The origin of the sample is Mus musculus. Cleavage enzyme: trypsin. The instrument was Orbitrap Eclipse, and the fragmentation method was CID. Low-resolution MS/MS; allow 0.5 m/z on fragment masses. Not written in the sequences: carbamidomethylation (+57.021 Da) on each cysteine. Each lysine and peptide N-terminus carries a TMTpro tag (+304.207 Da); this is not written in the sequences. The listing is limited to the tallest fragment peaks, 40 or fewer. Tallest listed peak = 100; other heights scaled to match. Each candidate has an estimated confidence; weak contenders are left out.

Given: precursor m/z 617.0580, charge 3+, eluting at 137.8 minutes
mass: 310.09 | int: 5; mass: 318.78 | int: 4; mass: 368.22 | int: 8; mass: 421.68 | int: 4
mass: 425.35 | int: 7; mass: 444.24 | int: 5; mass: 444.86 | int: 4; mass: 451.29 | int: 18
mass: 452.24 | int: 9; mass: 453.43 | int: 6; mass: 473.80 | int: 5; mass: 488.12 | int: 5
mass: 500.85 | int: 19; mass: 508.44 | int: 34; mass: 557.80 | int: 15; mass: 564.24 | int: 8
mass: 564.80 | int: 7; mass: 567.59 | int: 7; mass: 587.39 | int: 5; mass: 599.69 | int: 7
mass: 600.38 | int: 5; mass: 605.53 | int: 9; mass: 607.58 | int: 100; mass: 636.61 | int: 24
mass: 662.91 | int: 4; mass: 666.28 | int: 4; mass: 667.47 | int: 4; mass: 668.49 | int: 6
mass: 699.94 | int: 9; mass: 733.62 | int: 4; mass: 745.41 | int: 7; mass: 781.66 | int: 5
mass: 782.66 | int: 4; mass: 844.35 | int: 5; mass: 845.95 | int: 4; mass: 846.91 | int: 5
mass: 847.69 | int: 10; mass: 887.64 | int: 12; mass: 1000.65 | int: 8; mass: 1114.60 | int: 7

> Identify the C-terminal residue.
Lysine, i.e. K.

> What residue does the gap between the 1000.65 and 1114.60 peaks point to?
Gap: 113.95 | Match: asparagine (N) | Residue mass: 114.04

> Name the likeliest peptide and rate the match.
1. WLLGLLNVQGK - 0.99

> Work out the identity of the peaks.
| m/z | ion |
|---|---|
| 451.29 | y1 |
| 508.44 | y2 |
| 636.61 | y3 |
| 318.78 | y3++ |
| 425.35 | y5++ |
| 887.64 | b5 |
| 444.24 | b5++ |
| 1000.65 | b6 |
| 500.85 | b6++ |
| 1114.60 | b7 |
| 557.80 | b7++ |
| 607.58 | b8++ |
| 699.94 | b10++ |

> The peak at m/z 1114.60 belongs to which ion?
It is b7 at m/z 1114.60: the first 7 residues (WLLGLLN), charge 1+.

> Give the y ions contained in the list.
y1, y2, y3 and y5.

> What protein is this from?
Malonyl-CoA decarboxylase, mitochondrial (Mlycd, Q99J39), residues 336 to 346.

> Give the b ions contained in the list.
b5, b6, b7, b8 and b10.